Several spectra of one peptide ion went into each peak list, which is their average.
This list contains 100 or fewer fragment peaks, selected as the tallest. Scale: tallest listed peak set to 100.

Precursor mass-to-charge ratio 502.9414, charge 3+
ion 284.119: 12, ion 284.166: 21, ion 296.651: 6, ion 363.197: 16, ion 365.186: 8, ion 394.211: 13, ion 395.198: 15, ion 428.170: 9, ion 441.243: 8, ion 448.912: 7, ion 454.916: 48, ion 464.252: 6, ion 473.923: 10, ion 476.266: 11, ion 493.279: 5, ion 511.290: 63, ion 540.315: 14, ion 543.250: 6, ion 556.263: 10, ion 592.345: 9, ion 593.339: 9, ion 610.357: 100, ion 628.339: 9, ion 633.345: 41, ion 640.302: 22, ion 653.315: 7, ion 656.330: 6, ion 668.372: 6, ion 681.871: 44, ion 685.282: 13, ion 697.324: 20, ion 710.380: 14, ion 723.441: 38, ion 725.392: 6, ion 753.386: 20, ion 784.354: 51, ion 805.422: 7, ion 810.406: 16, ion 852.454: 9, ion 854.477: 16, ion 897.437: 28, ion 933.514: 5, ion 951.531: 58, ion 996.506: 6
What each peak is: 284.166 y2 +HK, 511.290 y4 +VQ, 610.357 y5 +V, 723.441 y6 +I, 854.477 y7 +M, 951.531 y8 +P, 476.266 y8^2, 540.315 y9^2 +K, 633.345 y11^2 +GE, 681.871 y12^2 +P, 454.916 y12^3, 710.380 y13^2 +G, 473.923 y13^3, 428.170 b5, 556.263 b6 +K, 653.315 b7 +P, 784.354 b8 +M, 897.437 b9 +I, 996.506 b10 +V, 394.211 y3-H2O, 395.198 y3-NH3, 493.279 y4-H2O, 284.119 int PGE, 365.186 int VQH, 441.243 int PMIV, 464.252 int VVQH, 640.302 int PGEKPM, 668.372 int PMIVVQ
Sequence: SGPGEKPMIVVQHK [confident]
Modified residues: none | Formula: C66H111N19O19S | Explained intensity: 81% | Bonds covered: 10 of 13 | Stretches of unproven order: G4-E5, V11-Q12, H13-K14

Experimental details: The biological material was derived from Zea mays. Fragmentation by CID.